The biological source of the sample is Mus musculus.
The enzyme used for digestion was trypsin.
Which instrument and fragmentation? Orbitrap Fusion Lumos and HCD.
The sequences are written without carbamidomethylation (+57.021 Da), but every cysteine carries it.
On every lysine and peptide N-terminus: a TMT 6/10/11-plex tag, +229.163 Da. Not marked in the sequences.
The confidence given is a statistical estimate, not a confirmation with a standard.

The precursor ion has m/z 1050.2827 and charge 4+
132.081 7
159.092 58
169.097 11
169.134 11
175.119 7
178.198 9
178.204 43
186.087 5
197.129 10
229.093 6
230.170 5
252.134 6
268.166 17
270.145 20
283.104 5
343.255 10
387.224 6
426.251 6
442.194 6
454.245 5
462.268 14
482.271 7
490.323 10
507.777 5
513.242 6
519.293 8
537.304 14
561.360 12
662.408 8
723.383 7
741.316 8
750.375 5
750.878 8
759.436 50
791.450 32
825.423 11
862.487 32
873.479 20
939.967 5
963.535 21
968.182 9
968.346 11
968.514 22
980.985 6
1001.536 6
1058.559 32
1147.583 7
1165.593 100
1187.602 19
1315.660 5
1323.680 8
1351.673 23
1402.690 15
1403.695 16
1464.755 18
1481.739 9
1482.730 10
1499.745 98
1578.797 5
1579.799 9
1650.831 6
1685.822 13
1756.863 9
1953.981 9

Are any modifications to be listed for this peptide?
No, none to report.

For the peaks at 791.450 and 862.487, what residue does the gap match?
With a residue mass of 71.037, alanine (A) matches the gap of 71.037.

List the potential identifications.
LFATEATSDWLNANNVPATPVAWPSQEGQNPSLSSIR - 99%

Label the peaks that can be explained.
159.092  imm. W
169.097  PA internal
169.134  VP-CO internal
175.119  y1
186.087  NA internal
197.129  VP internal
229.093  NN internal
230.170  whole tag
252.134  PAT-H2O internal
268.166  VPA internal
270.145  PAT internal
343.255  b1
442.194  PSQE internal
454.245  PVAW internal
462.268  y4
490.323  b2
537.304  PATPVA internal
561.360  b3
662.408  b4
750.375  y14(2+)
750.878  y14(2+) M+1
759.436  y7
791.450  b5
862.487  b6
873.479  y8
963.535  b7
1001.536  y9
1058.559  y10
1147.583  b9-H2O
1165.593  b9
1187.602  y11
1315.660  y12
1323.680  a10
1351.673  b10
1402.690  y13
1403.695  y13 M+1
1464.755  b11
1481.739  y14-H2O
1482.730  y14-NH3
1499.745  y14
1578.797  b12
1685.822  y15
1756.863  y16

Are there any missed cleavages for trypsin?
Missed cleavages: none.

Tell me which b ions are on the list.
b1, b2, b3, b4, b5, b6, b7, b9, b10, b11 and b12.